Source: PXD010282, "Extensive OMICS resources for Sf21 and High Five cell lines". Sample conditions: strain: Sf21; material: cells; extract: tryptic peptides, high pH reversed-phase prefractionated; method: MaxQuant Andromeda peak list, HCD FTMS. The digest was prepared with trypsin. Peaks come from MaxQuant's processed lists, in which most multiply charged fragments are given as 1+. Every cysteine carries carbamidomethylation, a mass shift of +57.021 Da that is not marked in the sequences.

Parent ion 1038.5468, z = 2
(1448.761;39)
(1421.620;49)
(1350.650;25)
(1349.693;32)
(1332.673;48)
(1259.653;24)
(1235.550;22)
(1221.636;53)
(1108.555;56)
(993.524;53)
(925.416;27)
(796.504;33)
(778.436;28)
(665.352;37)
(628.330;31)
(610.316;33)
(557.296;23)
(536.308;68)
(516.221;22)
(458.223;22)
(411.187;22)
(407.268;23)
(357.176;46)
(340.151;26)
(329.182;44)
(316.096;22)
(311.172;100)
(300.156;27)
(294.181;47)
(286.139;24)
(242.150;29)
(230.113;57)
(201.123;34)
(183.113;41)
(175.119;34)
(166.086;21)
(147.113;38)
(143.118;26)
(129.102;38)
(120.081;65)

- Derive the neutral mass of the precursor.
  The m/z less the proton mass (1.00728), all multiplied by 2, is 2075.079 Da.

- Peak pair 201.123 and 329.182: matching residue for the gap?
  Difference 128.059, in line with glutamine (Q) (residue mass 128.059).

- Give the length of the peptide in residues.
  18 residues.

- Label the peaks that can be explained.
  {"147.113": "y1 +K", "294.181": "y2 +F", "407.268": "y3 +L", "536.308": "y4 +E", "665.352": "y5 +E", "778.436": "y6 +L", "993.524": "y8 +SQ", "1108.555": "y9 +D", "1221.636": "y10 +L", "1349.693": "y11 +Q", "1448.761": "y12 +V", "201.123": "b2 +VT", "329.182": "b3 +Q", "557.296": "b5 +LD", "628.330": "b6 +A", "129.102": "y1-H2O", "1332.673": "y11-NH3", "183.113": "b2-H2O", "311.172": "b3-H2O", "610.316": "b6-H2O", "230.113": "int(TQ)", "242.150": "int(QL)", "286.139": "int(DAV)", "300.156": "int(LDA)", "357.176": "int(QLD)", "458.223": "int(TQLD)", "120.081": "F immonium"}

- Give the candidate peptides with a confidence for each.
  VTQLDAVQLDSQLEELFK [very strong, 99%]

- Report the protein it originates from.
  Peroxisome biogenesis factor 2 (LOC118262094, A0A9R0CTQ7, Spodoptera frugiperda), residues 9 to 26 (not unique: other genes encoding it, 1).